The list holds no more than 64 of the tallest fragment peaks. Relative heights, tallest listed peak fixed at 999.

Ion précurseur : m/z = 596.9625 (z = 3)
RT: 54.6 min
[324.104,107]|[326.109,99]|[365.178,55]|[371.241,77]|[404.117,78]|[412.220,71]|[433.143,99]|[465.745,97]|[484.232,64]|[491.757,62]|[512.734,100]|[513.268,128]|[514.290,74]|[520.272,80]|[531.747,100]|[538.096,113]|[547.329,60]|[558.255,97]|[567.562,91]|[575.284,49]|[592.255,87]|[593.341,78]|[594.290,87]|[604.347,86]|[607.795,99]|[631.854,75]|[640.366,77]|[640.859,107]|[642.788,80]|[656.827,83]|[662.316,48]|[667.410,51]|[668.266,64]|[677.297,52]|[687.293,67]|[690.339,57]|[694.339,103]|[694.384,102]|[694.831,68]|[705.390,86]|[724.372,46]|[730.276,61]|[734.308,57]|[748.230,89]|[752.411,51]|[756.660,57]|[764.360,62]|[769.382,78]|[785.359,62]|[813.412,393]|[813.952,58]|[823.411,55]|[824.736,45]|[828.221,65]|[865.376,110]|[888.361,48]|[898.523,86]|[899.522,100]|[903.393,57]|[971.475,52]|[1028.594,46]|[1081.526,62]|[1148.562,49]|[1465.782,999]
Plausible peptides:
1) YC[Carbamidomethyl]GEGPVQHTLMLVGK 0.90
Modified residues: carbamidomethylation on C2 | Molecular formula: C78H125N21O23S2 | Monoisotopic mass: 1787.8699 Da | Matched intensity: 30% | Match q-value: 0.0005
Fragment assignments:
324.104  b2
547.329  y5
631.854  y12-NH3++
640.366  y12++
813.412  y15++
898.523  y8
1465.782  y14

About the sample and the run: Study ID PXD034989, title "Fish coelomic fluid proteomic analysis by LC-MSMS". Enzymatic digestion was performed using trypsin. Note that the instrument was timsTOF Pro.